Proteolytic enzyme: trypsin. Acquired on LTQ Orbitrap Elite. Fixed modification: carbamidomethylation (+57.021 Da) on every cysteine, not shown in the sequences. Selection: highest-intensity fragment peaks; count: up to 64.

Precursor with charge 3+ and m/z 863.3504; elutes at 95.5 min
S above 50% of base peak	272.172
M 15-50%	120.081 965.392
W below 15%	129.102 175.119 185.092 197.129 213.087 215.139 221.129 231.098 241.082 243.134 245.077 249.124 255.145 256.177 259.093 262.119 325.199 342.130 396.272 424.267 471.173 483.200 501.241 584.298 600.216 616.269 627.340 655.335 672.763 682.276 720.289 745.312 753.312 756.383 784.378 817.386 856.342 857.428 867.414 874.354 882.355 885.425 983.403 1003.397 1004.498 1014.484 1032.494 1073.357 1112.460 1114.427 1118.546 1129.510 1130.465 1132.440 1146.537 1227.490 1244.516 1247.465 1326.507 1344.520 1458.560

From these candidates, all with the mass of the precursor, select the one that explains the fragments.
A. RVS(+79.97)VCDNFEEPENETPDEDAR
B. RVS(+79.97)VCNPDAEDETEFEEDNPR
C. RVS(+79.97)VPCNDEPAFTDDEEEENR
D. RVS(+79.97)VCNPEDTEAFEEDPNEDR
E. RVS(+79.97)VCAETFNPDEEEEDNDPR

(E)

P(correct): 0.99
Fragment ions: 175.119 -> y1, 272.172 -> y2, 501.241 -> y4, 616.269 -> y5, 745.312 -> y6, 874.354 -> y7, 1003.397 -> y8, 1132.440 -> y9, 1247.465 -> y10, 1344.520 -> y11, 672.763 -> y11 2+, 1458.560 -> y12, 256.177 -> b2, 682.276 -> b5, 753.312 -> b6, 882.355 -> b7, 983.403 -> b8, 1130.465 -> b9, 1244.516 -> b10, 255.145 -> y2-NH3, 856.342 -> y7-H2O, 1114.427 -> y9-H2O, 1326.507 -> y11-H2O, 120.081 -> b2-NH3 2+, 325.199 -> b3-H3PO4, 424.267 -> b4-H3PO4, 584.298 -> b5-H3PO4, 655.335 -> b6-H3PO4, 784.378 -> b7-H3PO4, 885.425 -> b8-H3PO4, 965.392 -> b8-H2O, 483.200 -> b8-H2O 2+, 1032.494 -> b9-H3PO4, 1112.460 -> b9-H2O, 1146.537 -> b10-H3PO4, 1227.490 -> b10-NH3, 720.289 -> b12-NH3 2+, 185.092 -> internal-PD-CO, 213.087 -> internal-PD, 221.129 -> internal-TF-CO, 231.098 -> internal-ET, 241.082 -> internal-EE-H2O, 245.077 -> internal-DE, 249.124 -> internal-TF, 259.093 -> internal-EE, 262.119 -> internal-FN, 342.130 -> internal-PDE, 471.173 -> internal-PDEE, 600.216 -> internal-PDEEE